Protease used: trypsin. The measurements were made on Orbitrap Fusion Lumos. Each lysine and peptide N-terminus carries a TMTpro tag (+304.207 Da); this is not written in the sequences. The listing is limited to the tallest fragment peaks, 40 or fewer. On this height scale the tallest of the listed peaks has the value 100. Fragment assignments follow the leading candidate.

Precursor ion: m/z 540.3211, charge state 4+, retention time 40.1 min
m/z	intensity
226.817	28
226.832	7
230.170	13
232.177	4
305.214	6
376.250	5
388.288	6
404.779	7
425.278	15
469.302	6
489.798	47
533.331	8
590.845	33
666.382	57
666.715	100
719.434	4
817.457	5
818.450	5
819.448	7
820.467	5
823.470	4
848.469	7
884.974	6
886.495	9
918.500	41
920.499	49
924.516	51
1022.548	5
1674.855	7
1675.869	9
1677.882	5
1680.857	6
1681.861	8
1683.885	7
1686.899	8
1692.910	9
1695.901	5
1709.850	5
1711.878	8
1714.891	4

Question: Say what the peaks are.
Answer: y4^2+ 425.28 | y5^2+ +E 489.80 | b1 +A 376.25 | b2^2+ +K 404.78 | b3^2+ +E 469.30 | b4^2+ +Q 533.33 | b5^2+ +D 590.85 | y3-NH3 719.43 | cleaved tag 305.21

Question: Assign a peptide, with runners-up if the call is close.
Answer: AKEQDELKER, probability 0.99

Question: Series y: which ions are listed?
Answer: y4 and y5.